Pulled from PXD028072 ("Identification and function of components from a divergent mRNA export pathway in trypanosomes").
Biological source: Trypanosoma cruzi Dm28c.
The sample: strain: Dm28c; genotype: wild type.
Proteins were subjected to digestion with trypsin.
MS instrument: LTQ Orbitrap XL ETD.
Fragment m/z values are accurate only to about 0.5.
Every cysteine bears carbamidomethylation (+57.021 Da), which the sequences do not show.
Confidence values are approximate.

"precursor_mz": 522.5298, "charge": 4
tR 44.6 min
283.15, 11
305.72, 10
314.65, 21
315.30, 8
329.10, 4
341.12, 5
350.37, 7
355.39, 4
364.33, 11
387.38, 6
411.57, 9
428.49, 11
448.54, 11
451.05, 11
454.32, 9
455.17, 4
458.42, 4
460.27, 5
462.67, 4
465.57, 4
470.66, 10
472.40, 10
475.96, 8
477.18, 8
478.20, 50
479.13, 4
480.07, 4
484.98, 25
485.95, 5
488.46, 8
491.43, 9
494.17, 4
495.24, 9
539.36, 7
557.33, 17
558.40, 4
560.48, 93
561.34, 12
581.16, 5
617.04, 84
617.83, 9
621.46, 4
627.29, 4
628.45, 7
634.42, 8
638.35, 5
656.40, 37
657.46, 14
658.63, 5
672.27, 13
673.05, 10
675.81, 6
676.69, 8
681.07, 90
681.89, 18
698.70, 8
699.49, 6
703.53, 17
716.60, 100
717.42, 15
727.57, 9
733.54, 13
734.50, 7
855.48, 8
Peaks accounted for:
- b3+, 355.39
- b7++, 364.33
- b8++, 428.49
- b9-H2O++, 475.96
- y13+++, 478.20
- b9++, 484.98
- b5-H2O+, 539.36
- b5+, 557.33
- b5+ iso1, 558.40
- y10++, 560.48
- y11++, 617.04
- b12++, 634.42
- b6-H2O+, 638.35
- b6+, 656.40
- b6+ iso1, 657.46
- y12++, 681.07
- y13++, 716.60
- b7+, 727.57
- b8+, 855.48
Rank 1: VRVDSVAQLAEVEASEKEK 99%
Modifications: none
Precursor mass error: -0.2 ppm
Stretches of unproven order: V1-V3, D4-S5, A10-V12, E13-K19